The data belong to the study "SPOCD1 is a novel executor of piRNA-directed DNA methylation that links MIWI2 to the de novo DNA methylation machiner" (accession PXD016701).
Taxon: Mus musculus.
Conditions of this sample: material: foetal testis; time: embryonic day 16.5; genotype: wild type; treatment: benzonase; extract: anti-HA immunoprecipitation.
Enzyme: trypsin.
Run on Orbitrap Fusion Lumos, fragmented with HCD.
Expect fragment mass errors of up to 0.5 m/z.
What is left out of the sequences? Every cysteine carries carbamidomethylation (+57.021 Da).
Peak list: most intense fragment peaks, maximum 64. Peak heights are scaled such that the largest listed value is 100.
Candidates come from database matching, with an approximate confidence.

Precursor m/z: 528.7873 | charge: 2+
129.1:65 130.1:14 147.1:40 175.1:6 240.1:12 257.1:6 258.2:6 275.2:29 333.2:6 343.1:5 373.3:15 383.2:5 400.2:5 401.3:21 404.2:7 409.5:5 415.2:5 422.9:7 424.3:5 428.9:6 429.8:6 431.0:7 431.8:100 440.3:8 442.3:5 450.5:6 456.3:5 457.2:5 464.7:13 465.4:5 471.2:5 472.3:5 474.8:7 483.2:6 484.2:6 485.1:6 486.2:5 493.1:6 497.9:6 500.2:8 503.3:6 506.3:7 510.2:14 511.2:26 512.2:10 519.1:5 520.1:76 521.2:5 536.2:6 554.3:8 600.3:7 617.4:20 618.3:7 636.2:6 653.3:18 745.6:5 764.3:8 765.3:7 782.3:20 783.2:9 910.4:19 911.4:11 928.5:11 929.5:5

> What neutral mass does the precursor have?
Multiplying (m/z − 1.00728) by 2 gives a neutral mass of 1055.560 Da.

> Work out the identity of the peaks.
| m/z | ion |
|---|---|
| 520.1 | precursor-H2O++ |
| 129.1 | y1-H2O |
| 147.1 | y1 |
| 275.2 | y2 |
| 617.4 | y5 |
| 782.3 | b7 |
| 910.4 | b8 |
| 653.3 | b6 |
| 373.3 | y6++ |
| 928.5 | y8-NH3 |
| 911.4 | b8 isotope |
| 783.2 | b7 isotope |
| 554.3 | b5 |
| 764.3 | b7-H2O |
| 440.3 | b4 |
| 404.2 | y3 |
| 618.3 | y5 isotope |
| 600.3 | y5-NH3 |
| 536.2 | b5-H2O |
| 636.2 | b6-NH3 |
| 503.3 | y4 |
| 257.1 | y2-H2O |
| 745.6 | y6 |
| 929.5 | y8-NH3 isotope |

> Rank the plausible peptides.
[Gln->pyro-Glu]-QAEKNVEKK
ID confidence: 99%

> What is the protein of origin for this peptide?
Large ribosomal subunit protein uL13 (Rpl13a, P19253), residues 180 to 188; the same sequence is also encoded elsewhere (other genes: 1).

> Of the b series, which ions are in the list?
b4, b5, b6, b7 and b8.

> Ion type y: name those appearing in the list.
y1, y2, y3, y4, y5 and y6.